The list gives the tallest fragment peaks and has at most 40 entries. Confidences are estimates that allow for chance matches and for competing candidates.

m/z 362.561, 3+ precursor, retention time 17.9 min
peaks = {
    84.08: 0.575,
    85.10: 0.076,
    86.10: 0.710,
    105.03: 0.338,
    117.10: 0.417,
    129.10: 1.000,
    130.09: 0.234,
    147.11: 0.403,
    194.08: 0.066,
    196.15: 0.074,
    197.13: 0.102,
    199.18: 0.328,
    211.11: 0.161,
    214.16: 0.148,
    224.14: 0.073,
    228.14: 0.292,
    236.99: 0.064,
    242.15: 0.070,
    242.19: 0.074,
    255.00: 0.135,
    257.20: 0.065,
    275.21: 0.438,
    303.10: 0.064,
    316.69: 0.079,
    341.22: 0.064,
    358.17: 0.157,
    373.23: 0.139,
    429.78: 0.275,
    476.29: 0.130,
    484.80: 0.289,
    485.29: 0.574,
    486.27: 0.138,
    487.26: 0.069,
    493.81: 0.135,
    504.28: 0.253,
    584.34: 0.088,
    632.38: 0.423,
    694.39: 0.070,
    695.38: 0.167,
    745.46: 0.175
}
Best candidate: VQLIKNDKK, probability 99%
Mods: none | Chemical formula: C48H88N14O14 | Theoretical neutral mass: 1084.6604 Da | Explained intensity: 75% | Bond coverage: 7 of 8 | Protein match: 40S ribosomal protein S23, putative (Tc00.1047053504181.20, Q4DTQ1) | Observed mass: 1084.661 Da | Order not fixed by the main ion series: N6-D7
Marked peaks: 84.08 imm K-NH3 | 86.10 imm L/I | 129.10 y1-H2O | 130.09 y1-NH3 | 147.11 y1 | 211.11 b2-NH3 | 214.16 QL-CO internal | 228.14 b2 | 242.15 QL internal | 242.19 IK internal | 257.20 y2-H2O | 275.21 y2 | 316.69 y5^2 | 341.22 b3 | 358.17 KND internal | 373.23 y6^2 | 429.78 y7^2 | 484.80 y8-H2O^2 | 485.29 y8-NH3^2 | 486.27 y4-H2O | 493.81 y8^2 | 504.28 y4 | 632.38 y5 | 745.46 y6

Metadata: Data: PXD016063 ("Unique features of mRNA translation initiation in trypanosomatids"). The study's record names Leishmania tarentolae and Trypanosoma cruzi strain CL Brener. The protease here was trypsin. The mass spectrometer used for acquisition was Q Exactive.